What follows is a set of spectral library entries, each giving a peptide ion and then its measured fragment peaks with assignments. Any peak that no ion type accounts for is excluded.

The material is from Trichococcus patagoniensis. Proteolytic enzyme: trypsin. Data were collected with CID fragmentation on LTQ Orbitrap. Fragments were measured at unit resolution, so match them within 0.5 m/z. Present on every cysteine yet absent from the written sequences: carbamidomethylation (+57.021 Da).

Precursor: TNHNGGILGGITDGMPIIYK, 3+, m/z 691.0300
310.1 ... 15 = y2; 423.2 ... 13 = y3; 452.2 ... 9 = b10-H2O(2+); 517.8 ... 67 = b11(2+); 559.3 ... 14 = b12-H2O(2+);
568.3 ... 31 = b12(2+); 616.6 ... 9 = b13-H2O(2+); 625.7 ... 84 = b13(2+); 633.1 ... 61 = y5; 634.2 ... 9 = y5 M+1;
654.1 ... 30 = b14(2+); 719.6 ... 41 = b15(2+); 764.4 ... 8 = y6; 807.3 ... 20 = b8; 808.2 ... 8 = b8 M+1;
815.7 ... 12 = b17-H2O(2+); 821.3 ... 66 = y7; 822.3 ... 9 = y7 M+1; 824.7 ... 36 = b17(2+); 864.1 ... 16 = b9;
881.3 ... 100 = b18(2+); 921.2 ... 23 = b10; 936.2 ... 47 = y8; 937.3 ... 12 = y8 M+1; 962.6 ... 37 = b19(2+);
1019.4 ... 8 = y9-H2O; 1034.3 ... 24 = b11; 1037.2 ... 99 = y9; 1038.2 ... 27 = y9 M+1; 1207.4 ... 7 = y11;
1264.3 ... 8 = y12
Match confidence: 99%

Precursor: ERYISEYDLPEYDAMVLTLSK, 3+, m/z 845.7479
561.3 ... 15 = y5; 683.9 ... 100 = y12(2+); 698.1 ... 17 = b11(2+); 779.9 ... 9 = b12(2+); 802.7 ... 16 = y20(3+);
879.3 ... 23 = y15(2+); 938.3 ... 9 = b15(2+); 941.1 ... 47 = b7; 987.7 ... 40 = b16(2+) or y17(2+); 1044.4 ... 45 = b17(2+);
1085.9 ... 17 = b18-H2O(2+); 1095.2 ... 20 = b18(2+); 1142.4 ... 14 = b19-H2O(2+); 1151.3 ... 39 = b19(2+); 1169.2 ... 58 = b9;
1170.4 ... 26 = b9 M+1; 1366.3 ... 53 = y12
Match confidence: 99%